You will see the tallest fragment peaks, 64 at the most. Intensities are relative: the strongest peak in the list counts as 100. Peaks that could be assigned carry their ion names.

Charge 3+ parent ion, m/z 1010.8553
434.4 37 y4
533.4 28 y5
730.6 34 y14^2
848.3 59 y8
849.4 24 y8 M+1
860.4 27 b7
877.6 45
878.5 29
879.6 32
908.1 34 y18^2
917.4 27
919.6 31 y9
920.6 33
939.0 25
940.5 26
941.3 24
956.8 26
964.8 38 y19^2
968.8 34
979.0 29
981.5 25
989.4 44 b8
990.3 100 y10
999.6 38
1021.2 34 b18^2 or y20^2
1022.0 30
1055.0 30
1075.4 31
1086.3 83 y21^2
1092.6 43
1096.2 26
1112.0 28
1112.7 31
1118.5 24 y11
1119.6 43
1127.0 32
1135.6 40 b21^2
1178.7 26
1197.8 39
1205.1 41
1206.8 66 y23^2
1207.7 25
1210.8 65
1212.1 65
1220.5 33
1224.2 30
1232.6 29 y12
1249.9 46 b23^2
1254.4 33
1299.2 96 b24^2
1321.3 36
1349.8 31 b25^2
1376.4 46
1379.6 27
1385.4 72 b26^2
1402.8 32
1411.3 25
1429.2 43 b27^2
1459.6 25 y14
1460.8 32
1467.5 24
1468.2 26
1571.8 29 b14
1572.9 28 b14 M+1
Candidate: TFQEIQIEINNAAVNLNQAASDIVTASR, probability 90%
Modified residues: none | Calculated mass: 3029.5418 Da | Precursor error: +0.8 ppm | Matched intensity: 46% | Backbone bonds with an ion: 17 of 27 | Order not shown by the fragments: T1-I5, Q6-I7, N11-V14, N15-L16, D22-I23

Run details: Sample organism: Magallana gigas. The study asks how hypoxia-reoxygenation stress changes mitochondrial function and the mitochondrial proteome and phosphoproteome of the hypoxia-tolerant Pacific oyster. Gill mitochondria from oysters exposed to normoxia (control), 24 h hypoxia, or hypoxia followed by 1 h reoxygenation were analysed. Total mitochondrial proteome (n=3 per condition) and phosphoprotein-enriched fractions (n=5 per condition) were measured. Recorded for this sample: material: gill mitochondria; extract: phosphoprotein-enriched mitochondrial proteins. The digesting enzyme was trypsin. Fragments were measured at unit resolution, so match them within 0.5 m/z.